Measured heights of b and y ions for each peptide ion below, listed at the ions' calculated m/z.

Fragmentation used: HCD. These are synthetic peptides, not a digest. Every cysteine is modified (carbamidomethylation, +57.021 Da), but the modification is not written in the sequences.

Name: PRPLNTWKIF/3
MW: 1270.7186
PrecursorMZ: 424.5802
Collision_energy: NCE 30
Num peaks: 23
166.086 100 y1
176.111 1 b3++
232.653 6 b4++
254.161 72 b2
279.170 15 y2
289.674 29 b5++
340.198 5 b6++
347.700 5 y5++
351.214 6 b3
407.265 41 y3
433.238 1 b7++
464.298 59 b4
497.285 7 b8++
509.790 1 y8++
553.827 16 b9++
578.341 60 b5
587.840 3 y9++
593.345 18 y4
679.389 16 b6
694.392 5 y5
808.435 2 y6
865.468 23 b7
993.563 4 b8

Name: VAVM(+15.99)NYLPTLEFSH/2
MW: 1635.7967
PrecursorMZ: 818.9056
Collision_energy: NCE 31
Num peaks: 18
156.077 50 y1
171.113 18 b2
243.109 19 y2
270.181 13 b3
390.177 15 y3
417.217 10 b4
519.220 10 y4
531.260 4 b5
632.304 8 y5
684.319 3 y11++
694.323 9 b6
733.352 3 y6
807.407 3 b7
830.404 100 y7
943.488 39 y8
1106.552 9 y9
1220.595 16 y10
1367.630 4 y11

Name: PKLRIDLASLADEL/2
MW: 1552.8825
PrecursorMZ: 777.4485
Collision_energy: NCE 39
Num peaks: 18
132.102 28 y1
226.155 16 b2
261.145 8 y2
339.239 9 b3
418.771 18 b7++
454.290 51 b8++
495.340 13 b4
497.806 100 b9++
554.348 33 b10++
589.866 15 b11++
647.380 13 b12++
723.451 74 b6
836.535 29 b7
907.572 52 b8
994.604 56 b9
1107.688 23 b10
1178.726 21 b11
1293.753 50 b12

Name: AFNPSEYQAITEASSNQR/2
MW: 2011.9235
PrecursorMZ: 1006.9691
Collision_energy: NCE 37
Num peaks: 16
175.119 24 y1
219.113 27 b2
303.178 5 y2
333.156 16 b3
504.252 7 y4
591.284 28 y5
662.322 55 y6
791.364 22 y7
892.412 100 y8
1005.496 54 y9
1076.533 67 y10
1204.592 50 y11
1367.655 53 y12
1496.698 11 y13
1583.730 7 y14
1680.782 18 y15